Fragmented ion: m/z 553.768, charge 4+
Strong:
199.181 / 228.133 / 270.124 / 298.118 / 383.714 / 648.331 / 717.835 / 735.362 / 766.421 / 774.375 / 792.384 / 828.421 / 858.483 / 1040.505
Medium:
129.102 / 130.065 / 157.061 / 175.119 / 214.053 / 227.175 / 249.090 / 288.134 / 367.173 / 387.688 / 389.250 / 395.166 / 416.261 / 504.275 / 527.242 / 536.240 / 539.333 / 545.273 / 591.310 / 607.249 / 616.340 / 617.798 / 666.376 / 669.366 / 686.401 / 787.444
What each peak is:
* 175.119 = y1 +R
* 416.261 = y3 +QI
Ranking:
1) QLEEHM[Oxidation]NTGQLAGFSHQIR, probability 0.45

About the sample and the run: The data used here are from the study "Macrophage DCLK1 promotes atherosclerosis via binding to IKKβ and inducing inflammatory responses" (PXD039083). The sample derives from Homo sapiens. Recorded for this sample: strain: HEK293T; material: cell lysate immunoprecipitate; genotype: Flag-DCLK1 overexpression; extract: co-immunoprecipitation. Protease used: trypsin. MS2 spectra: HCD, acquired on Q Exactive Plus.